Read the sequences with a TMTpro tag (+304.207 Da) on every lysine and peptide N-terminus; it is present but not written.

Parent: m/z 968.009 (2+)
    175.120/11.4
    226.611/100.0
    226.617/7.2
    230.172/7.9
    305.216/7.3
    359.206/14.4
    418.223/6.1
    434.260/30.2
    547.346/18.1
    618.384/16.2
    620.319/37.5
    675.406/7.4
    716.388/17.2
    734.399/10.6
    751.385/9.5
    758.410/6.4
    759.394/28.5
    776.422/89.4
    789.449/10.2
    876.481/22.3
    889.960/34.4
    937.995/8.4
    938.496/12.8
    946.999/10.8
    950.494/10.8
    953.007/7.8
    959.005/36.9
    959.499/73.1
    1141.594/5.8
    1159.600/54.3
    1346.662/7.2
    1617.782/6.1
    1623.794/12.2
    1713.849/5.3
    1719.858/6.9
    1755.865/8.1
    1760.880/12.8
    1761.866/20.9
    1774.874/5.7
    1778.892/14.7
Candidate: ELAGGGSPADGGFRPSR (0.99)
Calculated mass: 1933.9931 Da
From protein: NAD kinase 2, mitochondrial (Nadk2, Q8C5H8)
Location: 42-58
Organism: Mus musculus
Measured neutral mass: 1934.003 Da
Explained peaks: 175.120 (y1), 359.206 (y3), 776.422 (y7), 751.385 (y16^2+), 434.260 (b1), 547.346 (b2), 618.384 (b3), 675.406 (b4), 789.449 (b6), 876.481 (b7), 1159.600 (b10), 758.410 (y7-H2O), 759.394 (y7-NH3), 1141.594 (b10-H2O), 959.005 (p-H2O^2+), 959.499 (p-NH3^2+), 418.223 (int. GGFR), 305.216 (whole tag)

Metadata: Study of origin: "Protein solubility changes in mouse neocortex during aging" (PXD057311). The sample analysed here came from Mus musculus. The study examines how protein solubility changes in mouse neocortex during aging, profiling the insoluble proteome (insolubilome) as a readout of proteostasis. Neocortex tissue fractions from mice of different ages were labelled with 18-plex TMT, pooled and fractionated, so every run contains all conditions. Conditions of this sample: run type: fraction series; material: neocortex; fraction: basic pH fraction 54. Cleaved with trypsin. The instrument was Orbitrap Exploris 480, and the fragmentation method was HCD.